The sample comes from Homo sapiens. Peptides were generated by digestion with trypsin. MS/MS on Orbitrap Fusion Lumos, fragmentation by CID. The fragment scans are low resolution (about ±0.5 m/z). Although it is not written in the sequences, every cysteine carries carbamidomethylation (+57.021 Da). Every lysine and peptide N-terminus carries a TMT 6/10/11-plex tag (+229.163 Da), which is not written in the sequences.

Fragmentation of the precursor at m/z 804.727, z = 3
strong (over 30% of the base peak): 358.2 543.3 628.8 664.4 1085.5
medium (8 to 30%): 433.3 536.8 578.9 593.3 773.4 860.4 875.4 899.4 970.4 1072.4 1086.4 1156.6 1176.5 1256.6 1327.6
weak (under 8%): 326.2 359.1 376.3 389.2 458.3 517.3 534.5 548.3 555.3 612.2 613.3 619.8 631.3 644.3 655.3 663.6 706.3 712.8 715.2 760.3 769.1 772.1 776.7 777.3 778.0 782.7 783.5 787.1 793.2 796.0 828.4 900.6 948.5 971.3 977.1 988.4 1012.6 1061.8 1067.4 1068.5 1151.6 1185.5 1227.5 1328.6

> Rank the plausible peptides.
QPGTCSPDLAAPLDENGAVDR
Conf.: secure

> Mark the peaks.
358.2 (b1) | 359.1 (b1 iso1) | 389.2 (y3) | 517.3 (y5) | 536.8 (b8 2+) | 543.3 (y10 2+) | 578.9 (y11 2+) | 593.3 (b9 2+) | 619.8 (b10-H2O 2+) | 628.8 (b10 2+) | 631.3 (y6) | 655.3 (b11-H2O 2+) | 664.4 (b11 2+) | 712.8 (b12 2+) | 760.3 (y7) | 773.4 (b5) | 860.4 (b6) | 875.4 (y8) | 948.5 (b16 2+) | 970.4 (y9-H2O or y19-H2O 2+) | 977.1 (b17 2+) | 988.4 (y9) | 1012.6 (b18 2+) | 1072.4 (b8) | 1085.5 (y10) | 1086.4 (y10 iso1) | 1156.6 (y11) | 1185.5 (b9) | 1256.6 (b10) | 1327.6 (b11) | 1328.6 (b11 iso1)

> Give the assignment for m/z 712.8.
m/z 712.8 is b12 2+: the first 12 residues (QPGTCSPDLAAP), charge 2+.

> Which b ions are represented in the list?
b1, b5, b6, b8, b9, b10, b11, b12, b16, b17 and b18.

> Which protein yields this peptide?
Zinc finger protein 217 (ZNF217, O75362), residues 416 to 436.